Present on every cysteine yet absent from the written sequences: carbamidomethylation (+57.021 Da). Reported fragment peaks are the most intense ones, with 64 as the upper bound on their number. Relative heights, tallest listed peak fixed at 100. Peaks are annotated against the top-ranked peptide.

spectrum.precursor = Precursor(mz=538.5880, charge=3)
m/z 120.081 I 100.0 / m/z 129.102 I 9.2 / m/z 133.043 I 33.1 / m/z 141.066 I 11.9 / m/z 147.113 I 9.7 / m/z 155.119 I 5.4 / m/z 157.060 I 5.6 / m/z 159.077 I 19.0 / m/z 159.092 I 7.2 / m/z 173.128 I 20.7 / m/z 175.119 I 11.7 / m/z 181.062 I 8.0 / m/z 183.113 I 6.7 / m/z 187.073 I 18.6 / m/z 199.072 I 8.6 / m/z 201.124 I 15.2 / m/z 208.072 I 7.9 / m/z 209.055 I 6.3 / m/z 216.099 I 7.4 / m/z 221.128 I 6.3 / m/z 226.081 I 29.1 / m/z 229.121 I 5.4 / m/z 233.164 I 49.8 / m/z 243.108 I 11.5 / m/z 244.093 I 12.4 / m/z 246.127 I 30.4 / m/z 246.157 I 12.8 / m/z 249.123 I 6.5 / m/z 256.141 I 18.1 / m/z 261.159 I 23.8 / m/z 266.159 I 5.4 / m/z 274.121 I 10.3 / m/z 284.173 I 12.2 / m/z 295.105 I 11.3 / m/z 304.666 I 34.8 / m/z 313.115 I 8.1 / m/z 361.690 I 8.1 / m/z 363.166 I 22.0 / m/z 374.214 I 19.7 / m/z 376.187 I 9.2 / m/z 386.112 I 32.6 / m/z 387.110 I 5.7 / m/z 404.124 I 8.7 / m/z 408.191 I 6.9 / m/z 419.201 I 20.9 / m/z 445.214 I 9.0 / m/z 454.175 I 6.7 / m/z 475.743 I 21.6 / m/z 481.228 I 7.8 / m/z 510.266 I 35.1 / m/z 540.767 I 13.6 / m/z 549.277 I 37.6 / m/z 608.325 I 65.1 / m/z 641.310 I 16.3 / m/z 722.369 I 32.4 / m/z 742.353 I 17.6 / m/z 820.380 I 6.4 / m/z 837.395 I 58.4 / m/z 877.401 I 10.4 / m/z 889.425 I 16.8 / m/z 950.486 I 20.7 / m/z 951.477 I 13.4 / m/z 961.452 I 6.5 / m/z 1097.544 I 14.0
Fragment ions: 175.12 -> y(1) | 246.16 -> y(2) | 374.21 -> y(3) | 256.14 -> y(4)++ | 608.33 -> y(5) | 304.67 -> y(5)++ | 722.37 -> y(6) | 361.69 -> y(6)++ | 837.40 -> y(7) | 419.20 -> y(7)++ | 950.49 -> y(8) | 475.74 -> y(8)++ | 1097.54 -> y(9) | 549.28 -> y(9)++ | 244.09 -> b(2) | 404.12 -> b(3) | 540.77 -> y(9)-NH3++ | 226.08 -> b(2)-H2O | 386.11 -> b(3)-H2O | 216.10 -> a(2) | 233.16 -> int IF-CO | 246.13 -> int CI-CO | 261.16 -> int IF | 274.12 -> int CI | 376.19 -> int FLD | 120.08 -> Imm-F | 133.04 -> Imm-C(cam)
Top hit: ENCIFLDNPHQAR
Posterior probability: 0.99
Lower-ranked matches: nothing close
Formula: C68H104N22O22S; Precursor mass error: +0.3 ppm; Intensity explained: 64%; Cleavages seen: 11 of 12; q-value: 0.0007; Taxon: Escherichia coli; Measured neutral mass: 1612.742 Da; Residues the ladder does not order: E1-N2

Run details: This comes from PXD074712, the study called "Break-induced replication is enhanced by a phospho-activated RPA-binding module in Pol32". The study's record names Escherichia coli and Saccharomyces cerevisiae. Experimental condition: material: recombinant Trx-Pol32 RBM (aa 248-264) fusion protein expressed in E. coli; treatment: in vitro kinase reaction with TAP-tagged Rim11. The proteins were cleaved with trypsin. Measured on Orbitrap Exploris 480 (HCD).